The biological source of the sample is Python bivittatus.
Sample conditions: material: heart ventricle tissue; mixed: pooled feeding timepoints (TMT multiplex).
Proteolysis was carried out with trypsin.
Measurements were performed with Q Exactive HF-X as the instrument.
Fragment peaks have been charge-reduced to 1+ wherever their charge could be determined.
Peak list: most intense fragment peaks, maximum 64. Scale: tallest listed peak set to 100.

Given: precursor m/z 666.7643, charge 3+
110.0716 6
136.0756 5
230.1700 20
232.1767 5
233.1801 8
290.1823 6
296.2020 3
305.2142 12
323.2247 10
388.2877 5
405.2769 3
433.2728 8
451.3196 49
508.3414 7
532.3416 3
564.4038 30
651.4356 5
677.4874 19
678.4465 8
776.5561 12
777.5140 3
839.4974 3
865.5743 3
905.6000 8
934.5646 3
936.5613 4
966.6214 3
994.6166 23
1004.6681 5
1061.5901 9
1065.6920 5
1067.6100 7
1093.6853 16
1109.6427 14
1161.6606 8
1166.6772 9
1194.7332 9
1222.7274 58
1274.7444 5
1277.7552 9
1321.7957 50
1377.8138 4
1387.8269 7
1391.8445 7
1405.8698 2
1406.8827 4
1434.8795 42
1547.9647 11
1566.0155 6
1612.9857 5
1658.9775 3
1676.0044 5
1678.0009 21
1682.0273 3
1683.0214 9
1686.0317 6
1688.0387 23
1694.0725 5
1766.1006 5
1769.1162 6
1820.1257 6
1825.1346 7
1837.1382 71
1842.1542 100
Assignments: y1 +K[TMTpro] at 451.3196; y2 +I at 564.4038; y3 +L at 677.4874; y4 +V at 776.5561; y5 +E at 905.6000; y6 +V at 1004.6681; y8 +K[TMTpro]E at 1566.0155; b1 +[TMTpro]-Q at 433.2728; b2 +K[TMTpro] at 865.5743; b3 +E at 994.6166; b4 +V at 1093.6853; b5 +E at 1222.7274; b6 +V at 1321.7957; b7 +L at 1434.8795; b8 +I at 1547.9647; a1 at 405.2769; a3 at 966.6214; a4 at 1065.6920; a5 at 1194.7332; a7 at 1406.8827; intact tag at 305.2142
Best candidate: [TMTpro]-QK[TMTpro]EVEVLIK[TMTpro] 0.99
Mods: a TMTpro tag on the N-terminus, a TMTpro tag on K2 and a TMTpro tag on K9; Formula: C73[13C]21H163N15[15N]6O24; Theoretical neutral mass: 1997.2706 Da; Share of listed intensity explained: 45%; Cleavages seen: 8 of 8; Taxon: Python bivittatus; Measured neutral mass: 1997.271 Da; Order not shown by the fragments: none